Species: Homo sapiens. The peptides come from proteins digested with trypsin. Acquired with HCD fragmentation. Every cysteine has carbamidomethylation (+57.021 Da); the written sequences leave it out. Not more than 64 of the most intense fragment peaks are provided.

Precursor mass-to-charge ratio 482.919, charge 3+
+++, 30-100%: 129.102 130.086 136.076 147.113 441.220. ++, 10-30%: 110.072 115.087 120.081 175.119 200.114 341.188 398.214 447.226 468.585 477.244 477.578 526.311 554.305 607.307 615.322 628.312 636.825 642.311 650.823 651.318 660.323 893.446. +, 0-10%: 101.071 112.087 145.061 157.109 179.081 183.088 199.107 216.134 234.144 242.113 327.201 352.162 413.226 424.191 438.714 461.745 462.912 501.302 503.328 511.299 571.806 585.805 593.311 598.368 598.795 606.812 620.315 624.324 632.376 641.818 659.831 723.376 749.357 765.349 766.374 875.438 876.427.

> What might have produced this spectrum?
  [+43.0058]-RPSGIPDRFSGSK - 0.99

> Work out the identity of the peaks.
{"imm(R-NH3)": 112.09, "imm(F)": 120.08, "y1-H2O+": 129.10, "y1-NH3+": 130.09, "internal-SG": 145.06, "y1+": 147.11, "b1+": 200.11, "y2-H2O+": 216.13, "y2+": 234.14, "internal-PSG": 242.11, "y6++": 341.19, "a4+": 413.23, "b4-NH3+": 424.19, "y8-NH3++": 438.71, "b4+": 441.22, "y8++": 447.23, "b8++": 461.75, "p-NH3+++": 477.24, "p-NH3+++ isotope": 477.58, "a5+": 526.31, "b5+": 554.31, "b11-NH3++": 598.80, "b11++": 607.31, "y12-H2O++": 615.32, "y12++": 624.32, "b12-H2O++": 641.82, "b12-NH3++": 642.31, "b12++": 650.82, "b7-NH3+": 749.36, "y8-H2O+": 875.44, "y8-NH3+": 876.43, "y8+": 893.45}

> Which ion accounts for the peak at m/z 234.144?
m/z 234.144 is identified as y2+, representing the last 2 residues (SK), charge 1+.

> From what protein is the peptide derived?
Immunoglobulin lambda variable 1-51 (IGLV1-51, P01701), residues 74 to 86.

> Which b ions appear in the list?
b1, b4, b5, b8, b11 and b12.

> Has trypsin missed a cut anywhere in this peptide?
1 skipped, after R8.